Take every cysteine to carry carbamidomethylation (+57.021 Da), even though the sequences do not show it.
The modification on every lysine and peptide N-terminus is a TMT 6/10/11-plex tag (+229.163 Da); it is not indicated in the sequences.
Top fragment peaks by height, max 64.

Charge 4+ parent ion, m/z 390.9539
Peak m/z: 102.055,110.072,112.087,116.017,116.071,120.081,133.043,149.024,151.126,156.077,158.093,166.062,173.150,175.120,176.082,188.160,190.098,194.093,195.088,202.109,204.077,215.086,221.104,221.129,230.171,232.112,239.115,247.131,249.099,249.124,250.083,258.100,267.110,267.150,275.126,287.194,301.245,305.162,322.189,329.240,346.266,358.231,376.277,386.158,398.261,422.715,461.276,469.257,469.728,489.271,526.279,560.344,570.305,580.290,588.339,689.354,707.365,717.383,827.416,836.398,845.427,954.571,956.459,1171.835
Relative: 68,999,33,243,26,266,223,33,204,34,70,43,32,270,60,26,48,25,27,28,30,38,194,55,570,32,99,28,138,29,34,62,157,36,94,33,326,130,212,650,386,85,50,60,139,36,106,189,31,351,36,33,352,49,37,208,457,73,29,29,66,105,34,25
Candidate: VCVEHHTFFR
Match probability: 0.99
Modified residues: only the fixed ones | Molecular formula: C68[13C]4H106N19[15N]O17S | Calculated monoisotopic mass: 1559.7870 Da | Cleavages seen: 9 of 9 | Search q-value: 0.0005 | Stretches of unproven order: none
Fragment assignments:
imm E: 102.055
imm H: 110.072
imm R-NH3: 112.087
imm F: 120.081
imm C(cam): 133.043
y1-NH3: 158.093
y1: 175.120
int. HT-H2O: 221.104
int. TF-CO: 221.129
whole tag: 230.171
int. HT: 239.115
int. HH-CO: 247.131
int. EH-H2O: 249.099
int. TF: 249.124
int. EH: 267.110
int. HH: 275.126
a1: 301.245
y2-NH3: 305.162
y2: 322.189
b1: 329.240
y6^2: 422.715
a2: 461.276
y3: 469.257
b2: 489.271
a3: 560.344
y4: 570.305
b3: 588.339
y5-H2O: 689.354
y5: 707.365
b4: 717.383

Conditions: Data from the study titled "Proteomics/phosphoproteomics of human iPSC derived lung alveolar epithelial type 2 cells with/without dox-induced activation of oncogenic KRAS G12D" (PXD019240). Species sampled: Homo sapiens. Sample details: strain: iPSC line with NKX2-1 GFP and SFTPC tdTomato reporters; material: iPSC-derived alveolar epithelial type 2 cells; genotype: doxycycline-inducible KRAS G12D in AAVS1; extract: whole proteome; tmt mix: doxycycline vs vehicle. The peptides come from proteins digested with trypsin. Instrument for these spectra: Q Exactive HF-X. Multiply charged fragments may be listed at their singly charged m/z, since the data were charge-deconvoluted.